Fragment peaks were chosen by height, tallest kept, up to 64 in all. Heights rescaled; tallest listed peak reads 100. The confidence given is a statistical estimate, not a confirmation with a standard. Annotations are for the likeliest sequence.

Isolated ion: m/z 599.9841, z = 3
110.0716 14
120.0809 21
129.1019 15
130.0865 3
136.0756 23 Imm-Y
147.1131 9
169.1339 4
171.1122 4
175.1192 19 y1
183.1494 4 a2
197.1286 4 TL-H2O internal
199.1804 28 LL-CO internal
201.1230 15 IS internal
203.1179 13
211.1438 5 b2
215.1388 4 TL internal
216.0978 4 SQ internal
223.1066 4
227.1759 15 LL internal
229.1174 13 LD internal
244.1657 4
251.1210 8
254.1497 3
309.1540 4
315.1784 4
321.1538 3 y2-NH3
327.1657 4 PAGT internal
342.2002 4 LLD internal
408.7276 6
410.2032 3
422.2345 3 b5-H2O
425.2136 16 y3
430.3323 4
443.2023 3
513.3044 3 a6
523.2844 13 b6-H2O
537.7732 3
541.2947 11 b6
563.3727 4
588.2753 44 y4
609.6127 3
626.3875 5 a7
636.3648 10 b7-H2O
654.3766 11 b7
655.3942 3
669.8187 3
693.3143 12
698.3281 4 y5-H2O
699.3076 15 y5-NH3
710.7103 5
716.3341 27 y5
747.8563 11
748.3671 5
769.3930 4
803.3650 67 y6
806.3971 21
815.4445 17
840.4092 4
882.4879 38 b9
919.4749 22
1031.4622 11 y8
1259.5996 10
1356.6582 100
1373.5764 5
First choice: LPAGTTLLDISQYSYR
Posterior probability: 99%
PTMs: none
Molecular formula: C81H128N20O26
Cleavages seen: 10 of 15
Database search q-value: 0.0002
Protein match: Uridine phosphorylase 1 isoform X1 (LOC411599, A0A7M7R7I0)
Position in protein: 106-121
Species: Apis mellifera
Observed mass: 1796.930 Da

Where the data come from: The sample is from Apis mellifera. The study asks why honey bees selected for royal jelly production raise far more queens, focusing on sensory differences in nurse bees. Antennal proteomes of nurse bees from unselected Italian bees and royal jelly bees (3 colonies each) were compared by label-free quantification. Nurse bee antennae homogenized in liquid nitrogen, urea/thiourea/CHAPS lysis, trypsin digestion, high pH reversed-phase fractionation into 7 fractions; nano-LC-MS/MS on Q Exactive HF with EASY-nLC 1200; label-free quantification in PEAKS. Proteins were proteolysed with trypsin.